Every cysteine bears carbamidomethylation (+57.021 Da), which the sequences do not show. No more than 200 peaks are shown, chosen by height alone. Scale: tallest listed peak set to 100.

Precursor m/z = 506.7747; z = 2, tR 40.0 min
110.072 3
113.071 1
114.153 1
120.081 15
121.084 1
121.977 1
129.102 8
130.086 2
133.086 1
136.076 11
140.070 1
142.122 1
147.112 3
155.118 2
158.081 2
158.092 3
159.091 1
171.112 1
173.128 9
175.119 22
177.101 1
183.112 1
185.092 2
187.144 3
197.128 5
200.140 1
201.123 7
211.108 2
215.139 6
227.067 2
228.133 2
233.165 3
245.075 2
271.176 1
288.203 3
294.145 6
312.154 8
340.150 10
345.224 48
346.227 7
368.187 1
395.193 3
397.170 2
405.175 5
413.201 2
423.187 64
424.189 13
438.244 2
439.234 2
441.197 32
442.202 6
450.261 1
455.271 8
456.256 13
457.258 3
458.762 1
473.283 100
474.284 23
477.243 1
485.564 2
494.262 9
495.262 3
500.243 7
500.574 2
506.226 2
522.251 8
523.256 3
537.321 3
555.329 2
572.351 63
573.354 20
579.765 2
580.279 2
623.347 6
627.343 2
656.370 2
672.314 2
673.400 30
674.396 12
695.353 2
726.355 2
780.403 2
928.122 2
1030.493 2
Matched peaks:
175.119,y1
288.203,y2
345.224,y3
473.283,y4
572.351,y5
673.400,y6
227.067,b2
340.150,b3
441.197,b4
158.092,y1-NH3
271.176,y2-NH3
455.271,y4-H2O
456.256,y4-NH3
555.329,y5-NH3
656.370,y6-NH3
423.187,b4-H2O
522.251,b5-H2O
312.154,a3
413.201,a4
171.112,internal GI
173.128,internal TV-CO
183.112,internal TV-H2O
187.144,internal LT-CO
197.128,internal LT-H2O
200.140,internal VQ-CO
201.123,internal TV
215.139,internal LT
228.133,internal VQ
346.227,y3 13C
424.189,b4-H2O 13C
442.202,b4 13C
457.258,y4-NH3 13C
474.284,y4 13C
523.256,b5-H2O 13C
573.354,y5 13C
Assignment: (pyro)-QDLTVQGIR
Probability correct: 0.99
Other candidates: none in contention
PTMs: cyclisation to pyroglutamate on the N-terminus | Monoisotopic mass: 1011.5349 Da | Mass error: -0.1 ppm | Order not fixed by the main ion series: Q1-D2

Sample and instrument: Taxon: Homo sapiens. Digested with trypsin. Fragmentation type: HCD.